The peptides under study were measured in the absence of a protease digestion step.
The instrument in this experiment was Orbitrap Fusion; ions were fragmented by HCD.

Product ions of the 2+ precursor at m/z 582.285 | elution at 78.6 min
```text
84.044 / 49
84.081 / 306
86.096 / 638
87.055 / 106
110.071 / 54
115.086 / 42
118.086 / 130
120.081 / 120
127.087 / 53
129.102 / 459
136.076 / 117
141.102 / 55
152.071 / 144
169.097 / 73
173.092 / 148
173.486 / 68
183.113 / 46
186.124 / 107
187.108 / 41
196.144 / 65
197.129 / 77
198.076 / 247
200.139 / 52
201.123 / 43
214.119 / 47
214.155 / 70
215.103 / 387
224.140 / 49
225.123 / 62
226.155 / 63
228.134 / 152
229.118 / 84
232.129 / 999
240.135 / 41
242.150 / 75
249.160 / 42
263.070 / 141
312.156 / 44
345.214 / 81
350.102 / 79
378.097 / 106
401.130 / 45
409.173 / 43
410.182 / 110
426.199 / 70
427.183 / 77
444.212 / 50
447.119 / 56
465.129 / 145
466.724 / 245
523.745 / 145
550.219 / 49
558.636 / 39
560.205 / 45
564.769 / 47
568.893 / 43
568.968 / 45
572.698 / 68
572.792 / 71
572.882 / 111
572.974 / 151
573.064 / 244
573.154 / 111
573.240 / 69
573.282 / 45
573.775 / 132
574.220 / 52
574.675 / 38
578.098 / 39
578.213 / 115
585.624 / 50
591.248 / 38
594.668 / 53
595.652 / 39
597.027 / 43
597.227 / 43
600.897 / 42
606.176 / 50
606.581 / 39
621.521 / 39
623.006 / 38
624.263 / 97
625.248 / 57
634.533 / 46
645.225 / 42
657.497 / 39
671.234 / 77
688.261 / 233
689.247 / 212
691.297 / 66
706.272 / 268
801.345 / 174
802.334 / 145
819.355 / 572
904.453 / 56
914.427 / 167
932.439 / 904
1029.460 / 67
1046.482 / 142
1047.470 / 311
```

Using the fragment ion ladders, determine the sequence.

Charge 2+ and m/z 582.285 put the neutral mass of the precursor at 1162.555 Da.

Stepping through the y ions from the C-terminus, beginning from water plus a proton (19.018):
y1 118.086: +99.068 = V
y2 232.129: +114.043 = N
y3 345.214: +113.085 = L/I
MH+ exceeds the last y ion by 818.35, corresponding to unidentified residues

For the b series, read from the N-terminus and start from a proton (1.007):
b2 242.150: +241.143 = possibly L/I + Q
b4 444.212: +202.062 = possibly A + M, or C + V, or D + S
b5 591.248: +147.036 = M(+15.99)
b6 706.272: +115.024 = D
b7 819.355: +113.083 = L/I
b8 932.439: +113.084 = L/I
b9 1046.482: +114.043 = N
Step from the final b ion to the whole peptide (MH+ - H2O): 99.07 = V

What the steps support is <gap 241.143><gap 202.062>M[Oxidation]DLLNV; they leave the rest open. L is written for L/I.

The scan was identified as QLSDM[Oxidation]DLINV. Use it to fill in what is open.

241.143 = QL (calculated 241.143)
202.062 = SD (calculated 202.059)
The peptide's calculated mass is 1162.554 Da.

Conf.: 99%
Ions assigned: 118.086 (y1); 232.129 (y2); 345.214 (y3); 242.150 (b2); 444.212 (b4); 591.248 (b5); 706.272 (b6); 819.355 (b7); 932.439 (b8); 1046.482 (b9); 214.119 (y2-H2O); 215.103 (y2-NH3); 224.140 (b2-H2O); 225.123 (b2-NH3); 312.156 (b3-NH3); 426.199 (b4-H2O); 427.183 (b4-NH3); 574.220 (b5-NH3); 688.261 (b6-H2O); 689.247 (b6-NH3); 801.345 (b7-H2O); 802.334 (b7-NH3); 914.427 (b8-H2O); 1029.460 (b9-NH3); 214.155 (a2); 573.282 (precursor-H2O^2); 573.775 (precursor-NH3^2); 183.113 (internal LS-H2O); 200.139 (internal IN-CO); 201.123 (internal LS); 228.134 (internal IN); 229.118 (internal DL); 263.070 (internal DM[Oxidation]); 350.102 (internal SDM[Oxidation]); 378.097 (internal DM[Oxidation]D); 465.129 (internal SDM[Oxidation]D); 84.044 (imm. Q-NH3); 86.096 (imm. L/I); 87.055 (imm. N)